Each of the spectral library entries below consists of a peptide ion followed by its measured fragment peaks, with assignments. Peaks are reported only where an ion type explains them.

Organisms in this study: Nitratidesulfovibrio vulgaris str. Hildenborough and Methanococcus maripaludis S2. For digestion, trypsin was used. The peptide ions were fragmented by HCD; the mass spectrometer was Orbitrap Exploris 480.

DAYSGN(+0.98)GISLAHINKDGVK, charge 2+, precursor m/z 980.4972
-----
129.102	24 <y_1-H2O>
136.076	97 <imm. Y>
147.113	24 <y_1>
159.077	10 <a_2>
187.072	14 <b_2>
303.203	63 <y_3>
350.135	35 <b_3>
418.231	28 <y_4>
423.151	17 <internal YSGN(+0.98)>
437.168	13 <b_4>
476.176	9 <b_5-H2O>
546.323	15 <y_5>
591.206	12 <b_6-H2O>
591.334	14 <y_11++>
609.215	15 <b_6>
648.222	13 <b_7-H2O>
660.369	54 <y_6>
666.235	27 <b_7>
676.390	66 <y_13++>
733.903	10 <y_14++>
751.322	19 <a_8>
762.426	22 <y_15++>
773.459	31 <y_7>
779.320	11 <b_8>
805.930	59 <y_16++>
848.351	12 <b_9-H2O>
866.354	9 <b_9>
887.471	26 <y_17++>
887.967	49 <y_17++ isotope>
910.508	64 <y_8>
922.985	27 <y_18++>
971.491	49 <precursor-H2O++>
971.988	100 <precursor-NH3++>
1094.636	24 <y_10>
1181.666	99 <y_11>
1187.530	20 <b_12>
1294.751	12 <y_12>
1300.611	11 <b_13>
1351.782	27 <y_13>
1352.776	28 <y_13 isotope>
1466.782	11 <y_14>
1523.830	19 <y_15>
1610.866	12 <y_16>
1611.859	15 <y_16 isotope>
1657.778	12 <b_16>
-----
Conf.: very strong